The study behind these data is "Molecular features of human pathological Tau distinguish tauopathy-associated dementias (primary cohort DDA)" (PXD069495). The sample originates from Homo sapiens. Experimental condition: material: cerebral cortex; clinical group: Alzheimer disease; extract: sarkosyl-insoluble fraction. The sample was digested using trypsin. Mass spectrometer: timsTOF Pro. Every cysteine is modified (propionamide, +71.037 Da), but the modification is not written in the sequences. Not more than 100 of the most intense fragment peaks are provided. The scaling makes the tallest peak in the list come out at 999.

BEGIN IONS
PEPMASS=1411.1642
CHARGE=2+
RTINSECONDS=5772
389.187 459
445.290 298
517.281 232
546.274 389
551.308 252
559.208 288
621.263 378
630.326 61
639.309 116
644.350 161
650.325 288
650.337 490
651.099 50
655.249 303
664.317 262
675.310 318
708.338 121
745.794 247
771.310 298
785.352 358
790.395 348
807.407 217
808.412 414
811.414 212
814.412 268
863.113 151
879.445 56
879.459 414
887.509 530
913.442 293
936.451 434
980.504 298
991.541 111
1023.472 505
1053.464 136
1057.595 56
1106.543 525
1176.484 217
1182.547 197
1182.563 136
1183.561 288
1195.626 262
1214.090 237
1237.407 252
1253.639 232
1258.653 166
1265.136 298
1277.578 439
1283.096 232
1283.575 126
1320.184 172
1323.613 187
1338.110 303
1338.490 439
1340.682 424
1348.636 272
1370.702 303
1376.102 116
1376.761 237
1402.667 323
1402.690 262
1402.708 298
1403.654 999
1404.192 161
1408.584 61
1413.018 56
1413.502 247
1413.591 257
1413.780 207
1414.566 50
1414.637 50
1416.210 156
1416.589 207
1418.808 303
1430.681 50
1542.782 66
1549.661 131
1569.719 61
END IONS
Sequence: EKLCYVALDFEQEMATAASSSSLEK
P(correct): 90%
Modified residues: only the fixed ones
Formula: C121H193N29O44S2
Monoisotopic mass: 2820.3198 Da
Mass error: -2.1 ppm
Share of listed intensity explained: 20%
Backbone bonds with an ion: 11 of 24
Observed mass: 2820.314 Da
Residues whose order the peaks leave open: E1-Y5, A7-L8, E11-E13, M14-A15, A18-S19, S20-E24
Explained peaks: 650.337 y6; 808.412 y8; 879.445 y9; 980.504 y10; 1182.563 y12; 708.338 b5; 807.407 b6; 991.541 b8; 1106.543 b9; 1253.639 b10; 1338.110 b24^2; 546.274 y5-NH3; 790.395 b6-NH3; 1402.667 precursor-NH3^2